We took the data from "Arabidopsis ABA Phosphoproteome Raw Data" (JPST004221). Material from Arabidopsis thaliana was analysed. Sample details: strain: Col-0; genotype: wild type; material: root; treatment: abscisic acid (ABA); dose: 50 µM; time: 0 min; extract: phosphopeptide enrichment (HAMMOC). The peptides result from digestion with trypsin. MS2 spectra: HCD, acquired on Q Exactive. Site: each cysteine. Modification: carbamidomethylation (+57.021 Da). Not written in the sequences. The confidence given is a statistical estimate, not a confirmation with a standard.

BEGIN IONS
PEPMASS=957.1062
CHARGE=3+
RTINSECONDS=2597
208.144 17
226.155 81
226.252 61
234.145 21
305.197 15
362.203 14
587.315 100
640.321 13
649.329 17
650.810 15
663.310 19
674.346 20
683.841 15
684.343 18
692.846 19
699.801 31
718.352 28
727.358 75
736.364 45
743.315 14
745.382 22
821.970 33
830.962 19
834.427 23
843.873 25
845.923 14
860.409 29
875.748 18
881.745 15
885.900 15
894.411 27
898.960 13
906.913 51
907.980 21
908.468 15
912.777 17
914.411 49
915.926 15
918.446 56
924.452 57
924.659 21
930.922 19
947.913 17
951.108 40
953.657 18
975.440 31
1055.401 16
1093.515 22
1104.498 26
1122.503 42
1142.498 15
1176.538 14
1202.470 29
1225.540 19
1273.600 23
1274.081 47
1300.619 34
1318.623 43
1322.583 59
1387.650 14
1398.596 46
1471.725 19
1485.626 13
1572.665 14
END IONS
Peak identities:
ion	m/z
b(2)-H2O	208.144
b(2)	226.155
y(2)	234.145
b(3)-H2O	305.197
y(3)	362.203
y(5)	587.315
b(13)-H2O(2+)	640.321
b(13)(2+)	649.329
y(12)-H2O(2+)	650.810
y(6)	674.346
b(14)-H2O(2+)	683.841
b(14)-H2O(2+) iso1	684.343
b(14)(2+)	692.846
b(15)-H3PO4(2+)	727.358
y(13)(2+)	743.315
y(7)	745.382
y(8)	860.409
b(18)-H3PO4(2+)	898.960
y(26)(3+)	914.411
p-H3PO4(3+)	924.452
p-H2O(3+)	951.108
y(9)	975.440
y(10)-H2O	1104.498
y(10)	1122.503
y(23)-H3PO4(2+)	1176.538
y(23)(2+)	1225.540
y(25)-H3PO4(2+)	1273.600
y(12)-H2O	1300.619
y(12)	1318.623
y(25)(2+)	1322.583
y(13)-H3PO4	1387.650
y(13)	1485.626
y(14)	1572.665
Assignment: KPPPPPPHTSSSSSS[Phospho]PVFDDASPQQSK (confidence 65%); or KPPPPPPHTSSSSS[Phospho]SPVFDDASPQQSK (confidence 5%); or KPPPPPPHTS[Phospho]SSSSSPVFDDASPQQSK (confidence 5%); or KPPPPPPHTSS[Phospho]SSSSPVFDDASPQQSK (confidence 5%)
Too few site-determining ions to place the modification firmly.